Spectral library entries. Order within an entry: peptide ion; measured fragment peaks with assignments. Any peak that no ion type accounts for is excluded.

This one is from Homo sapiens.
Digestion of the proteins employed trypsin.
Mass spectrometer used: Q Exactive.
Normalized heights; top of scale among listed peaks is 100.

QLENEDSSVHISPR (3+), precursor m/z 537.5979
mz 110.072 intens 7 imm H
mz 214.156 intens 5 a2
mz 272.173 intens 6 y2
mz 359.205 intens 28 y3
mz 472.290 intens 46 y4
mz 596.265 intens 6 b5-H2O
mz 609.349 intens 100 y5
mz 685.321 intens 5 y12++
mz 708.419 intens 25 y6
mz 711.296 intens 18 b6-H2O
mz 795.451 intens 24 y7
mz 798.331 intens 7 b7-H2O
mz 882.484 intens 51 y8
mz 885.360 intens 22 b8-H2O
mz 984.436 intens 17 b9-H2O
mz 997.511 intens 48 y9
mz 1108.545 intens 11 y10-H2O
mz 1126.557 intens 16 y10
mz 1240.604 intens 8 y11
mz 1351.623 intens 9 y12-H2O
Confidence: confident